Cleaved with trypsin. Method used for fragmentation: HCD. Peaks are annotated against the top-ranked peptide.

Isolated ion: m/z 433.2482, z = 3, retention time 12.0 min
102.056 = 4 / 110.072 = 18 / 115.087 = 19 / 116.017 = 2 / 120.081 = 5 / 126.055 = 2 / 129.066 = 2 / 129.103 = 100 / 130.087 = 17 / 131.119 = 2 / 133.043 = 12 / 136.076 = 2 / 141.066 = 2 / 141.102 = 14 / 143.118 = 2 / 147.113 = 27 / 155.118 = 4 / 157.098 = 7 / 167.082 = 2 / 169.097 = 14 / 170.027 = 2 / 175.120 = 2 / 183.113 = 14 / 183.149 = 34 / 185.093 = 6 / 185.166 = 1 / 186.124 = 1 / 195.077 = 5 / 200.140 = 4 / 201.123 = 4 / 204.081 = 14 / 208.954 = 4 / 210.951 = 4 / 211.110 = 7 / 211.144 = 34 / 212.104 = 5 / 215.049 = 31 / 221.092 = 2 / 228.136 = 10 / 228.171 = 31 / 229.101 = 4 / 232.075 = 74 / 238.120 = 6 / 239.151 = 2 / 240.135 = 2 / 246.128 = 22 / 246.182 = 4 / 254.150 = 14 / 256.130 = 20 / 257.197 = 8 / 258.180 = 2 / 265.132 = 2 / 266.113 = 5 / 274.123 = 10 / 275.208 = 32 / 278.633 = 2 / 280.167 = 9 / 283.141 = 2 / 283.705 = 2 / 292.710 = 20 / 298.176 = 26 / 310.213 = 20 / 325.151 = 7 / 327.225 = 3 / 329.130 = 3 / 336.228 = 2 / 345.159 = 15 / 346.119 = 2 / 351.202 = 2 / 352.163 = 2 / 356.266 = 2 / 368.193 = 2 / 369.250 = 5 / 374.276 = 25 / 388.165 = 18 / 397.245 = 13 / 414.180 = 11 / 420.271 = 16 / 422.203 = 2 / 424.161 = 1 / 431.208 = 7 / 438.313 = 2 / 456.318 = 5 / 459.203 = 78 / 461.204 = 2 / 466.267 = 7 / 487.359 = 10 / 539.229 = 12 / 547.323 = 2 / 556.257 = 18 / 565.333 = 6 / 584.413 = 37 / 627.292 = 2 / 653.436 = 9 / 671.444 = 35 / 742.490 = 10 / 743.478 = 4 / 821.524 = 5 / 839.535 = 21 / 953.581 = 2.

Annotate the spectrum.
y1-H2O at 129.103 | y1-NH3 at 130.087 | Imm-C(cam) at 133.043 | int PA-CO at 141.102 | y1 at 147.113 | int SP-CO at 157.098 | int SP-H2O at 167.082 | int PA at 169.097 | int PI-CO at 183.149 | int SP at 185.093 | int LN-CO at 200.140 | a2 at 204.081 | int PI at 211.144 | int NP at 212.104 | int LN at 228.136 | int VK at 228.171 | b2 at 232.075 | int PAS-H2O at 238.120 | int C[+57.0215]L-CO at 246.128 | int PAS at 256.130 | y2-H2O at 257.197 | y2-NH3 at 258.180 | int C[+57.0215]L at 274.123 | y2 at 275.208 | int SPI-H2O at 280.167 | int NPA at 283.141 | y5 2+ at 292.710 | int SPI at 298.176 | int PIV at 310.213 | y6-H2O 2+ at 327.225 | y6 2+ at 336.228 | b3 at 345.159 | y3-H2O at 356.266 | y3 at 374.276 | int C[+57.0215]LN at 388.165 | int SPIV at 397.245 | y8 2+ at 420.271 | a4 at 431.208 | b4 at 459.203 | int PASPI at 466.267 | y4 at 487.359 | b5-NH3 at 539.229 | b5 at 556.257 | int PASPIV at 565.333 | y5 at 584.413 | b6 at 627.292 | y6-H2O at 653.436 | y6 at 671.444 | y7 at 742.490 | y8-H2O at 821.524 | y8 at 839.535 | y9 at 953.581

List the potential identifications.
1) AC[+57.0215]LNPASPIVKK | confident, 99%

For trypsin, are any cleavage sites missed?
Missed cleavage count: 1; located after K11.